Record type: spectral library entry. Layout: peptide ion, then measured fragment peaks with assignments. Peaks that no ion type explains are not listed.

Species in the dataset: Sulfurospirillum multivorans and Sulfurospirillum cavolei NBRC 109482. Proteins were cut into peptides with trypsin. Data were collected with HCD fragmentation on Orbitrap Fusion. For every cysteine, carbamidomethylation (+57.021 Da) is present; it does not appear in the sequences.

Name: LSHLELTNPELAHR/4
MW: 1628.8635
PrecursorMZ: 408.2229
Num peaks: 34
173.129 10 a2
175.119 45 y1
183.113 19 b2-H2O
197.129 11 int. LT-H2O
199.108 22 int. PE-CO
201.124 25 b2
209.104 5 int. AH
215.139 9 int. LT
216.098 8 int. TN
225.099 26 int. SH
227.103 26 int. PE
241.470 7 y6³⁺
243.134 6 int. LE
251.151 8 int. HL
295.152 7 y2-NH3
304.169 8 y5-H2O²⁺
312.178 21 y2
320.172 12 b3-H2O
338.183 41 b3
361.701 48 y6²⁺
380.193 6 int. HLE
383.216 51 y3
451.267 13 b4
467.226 26 int. SHLE
479.274 5 y4-NH3
496.300 100 y4
552.316 9 a5
562.300 7 b5-H2O
580.310 42 b5
607.333 16 y5-H2O
625.343 40 y5
693.395 11 b6
722.396 41 y6
776.433 9 b7-H2O
Chance of being right: 99%

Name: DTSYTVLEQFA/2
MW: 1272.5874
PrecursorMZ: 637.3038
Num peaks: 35
120.081 100 F immonium
136.076 18 Y immonium
173.128 5 int. TV-CO
185.165 3 int. VL-CO
189.087 15 a2
199.071 9 b2-H2O
201.123 9 int. TV
213.160 4 int. VL
215.139 6 int. LE-CO
217.082 14 b2
223.108 6 int. SY-CO
237.123 37 y2
240.098 13 int. EQ-H2O
243.134 14 int. LE
251.103 3 int. SY
258.108 13 int. EQ
276.134 4 int. QF
286.103 19 b3-H2O
304.114 3 b3
334.140 12 int. TSY-H2O
347.171 12 y3-H2O
348.155 5 y3-NH3
352.150 5 int. TSY
365.182 6 y3
371.192 18 int. LEQ
449.167 6 b4-H2O
470.261 3 int. VLEQ
518.262 4 int. LEQF
550.215 14 b5-H2O
568.225 6 b5
649.284 17 b6-H2O
667.294 8 b6
762.367 7 b7-H2O
780.378 6 b7
891.410 5 b8-H2O
Chance of being right: 99%

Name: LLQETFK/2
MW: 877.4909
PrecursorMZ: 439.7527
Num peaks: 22
129.102 29 y1-H2O
130.086 11 y1-NH3
147.113 31 y1
199.181 100 a2
227.176 16 b2
240.098 4 int. QE-H2O
242.150 9 int. LQ
258.109 10 int. QE
276.171 4 y2-H2O
294.181 21 y2
317.663 6 y5-H2O²⁺
341.145 10 int. QET-H2O
359.156 10 int. QET
371.193 4 int. LQE
395.229 31 y3
506.226 5 int. QETF
506.261 11 y4-H2O
524.272 21 y4
634.321 33 y5-H2O
635.303 54 y5-NH3
652.331 72 y5
765.415 60 y6
Chance of being right: 99%

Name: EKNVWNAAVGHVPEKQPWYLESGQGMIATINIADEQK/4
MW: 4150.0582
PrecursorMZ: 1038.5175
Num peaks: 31
110.071 11 H immonium
129.102 38 y1-H2O
136.076 24 Y immonium
147.113 21 y1
159.092 12 W immonium
228.134 13 int. IN
240.134 29 b2-H2O
257.124 12 int. NAA
258.145 12 b2
404.213 10 y3
447.203 10 int. PWY
471.257 11 b4
519.241 20 y4
590.278 37 y5
603.805 22 b11²⁺
653.338 26 b12²⁺
703.361 14 y6
817.406 72 y7
885.460 11 b16-H2O²⁺
930.489 31 y8
935.795 18 b25³⁺
936.130 53 b25³⁺ iso1
1012.518 10 b9
1017.171 10 b27³⁺
1031.537 61 y9
1102.574 100 y10
1174.102 11 b20²⁺
1215.661 42 y11
1305.667 11 b12
1403.189 12 b25²⁺
1468.719 10 b26²⁺
Chance of being right: 90%